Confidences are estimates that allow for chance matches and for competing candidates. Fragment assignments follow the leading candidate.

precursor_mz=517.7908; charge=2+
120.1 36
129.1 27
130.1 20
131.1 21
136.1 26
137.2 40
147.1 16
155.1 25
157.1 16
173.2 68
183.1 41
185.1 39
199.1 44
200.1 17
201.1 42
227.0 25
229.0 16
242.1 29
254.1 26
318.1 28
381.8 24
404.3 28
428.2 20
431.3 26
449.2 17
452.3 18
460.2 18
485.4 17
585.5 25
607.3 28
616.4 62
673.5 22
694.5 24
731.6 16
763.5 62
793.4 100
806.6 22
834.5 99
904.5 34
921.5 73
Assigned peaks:
  120.1 Imm-F
  136.1 Imm-Y
  137.2 y(1)-H2O
  155.1 y(1)
  173.2 a(2)
  183.1 b(2)-H2O
  201.1 b(2)
  254.1 b(3)-H2O
  318.1 y(2)
  431.3 y(3)
  616.4 y(5)
  763.5 y(6)
  834.5 y(7)
  904.5 y(8)-NH3
  921.5 y(8)
Candidates, best first: {"LSAFGQIYK[Label:13C(6)15N(2)]": "very high"}
Elemental formula: C43[13C]6H75N9[15N]2O13; Monoisotopic mass: 1033.5688 Da; Explained intensity: 51%; Cleavages seen: 7 of 8; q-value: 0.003; Precursor neutral mass: 1033.567 Da

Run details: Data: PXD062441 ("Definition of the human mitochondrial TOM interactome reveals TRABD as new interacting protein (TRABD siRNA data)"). Sampled organism(s): Homo sapiens. The study maps the human mitochondrial TOM complex interactome and identifies TRABD as a new interactor. In this dataset, HEK293 cells were treated with TRABD siRNA or non-targeting siRNA, SILAC labelled, and lysates were mixed to measure the effect of TRABD knockdown on the cellular proteome, in four biological replicates with a label switch. Sample details: strain: HEK293 Flp-In T-REx; material: whole cell lysate; medium: SILAC DMEM high glucose with 10% dialyzed FBS; time: 72 h after siRNA transfection; silac mix: TRABD siRNA versus non-targeting siRNA. Digestion: trypsin. Which instrument and fragmentation? Orbitrap Ascend and HCD. Expect fragment mass errors of up to 0.5 m/z.